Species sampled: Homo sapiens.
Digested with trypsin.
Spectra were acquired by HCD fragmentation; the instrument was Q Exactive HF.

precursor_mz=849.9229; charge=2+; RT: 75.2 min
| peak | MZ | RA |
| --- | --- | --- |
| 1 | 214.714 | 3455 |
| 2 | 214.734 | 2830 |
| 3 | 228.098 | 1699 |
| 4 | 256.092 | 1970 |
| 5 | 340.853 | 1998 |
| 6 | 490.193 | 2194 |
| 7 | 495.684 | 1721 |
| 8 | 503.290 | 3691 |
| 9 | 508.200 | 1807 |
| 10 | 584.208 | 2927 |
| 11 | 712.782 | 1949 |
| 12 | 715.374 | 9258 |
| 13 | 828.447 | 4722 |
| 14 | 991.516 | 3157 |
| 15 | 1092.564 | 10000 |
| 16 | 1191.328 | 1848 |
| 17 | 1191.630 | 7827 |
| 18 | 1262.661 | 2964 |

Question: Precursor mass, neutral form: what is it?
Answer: Neutral mass = 2 × (m/z − 1.00728) = 1697.831 Da.

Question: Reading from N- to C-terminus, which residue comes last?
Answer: Arginine, i.e. R.

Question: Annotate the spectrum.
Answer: 1092.564 is y9+, 715.374 is y6+, 1191.630 is y10+, 828.447 is y7+, 503.290 is y4+, 991.516 is y8+, 1262.661 is y11+, 490.193 is b5-H2O+, 256.092 is b3-H2O+, 508.200 is b5+

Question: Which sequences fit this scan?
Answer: DGTYAVTYIPDK(+42.01)TGR - almost certain

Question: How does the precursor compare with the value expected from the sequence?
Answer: From the calculated m/z, 849.9203, an error of +3.0 ppm follows.

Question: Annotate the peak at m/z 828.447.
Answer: The signal at m/z 828.447 is annotated y7+: the last 7 residues (IPDKTGR), charge 1+.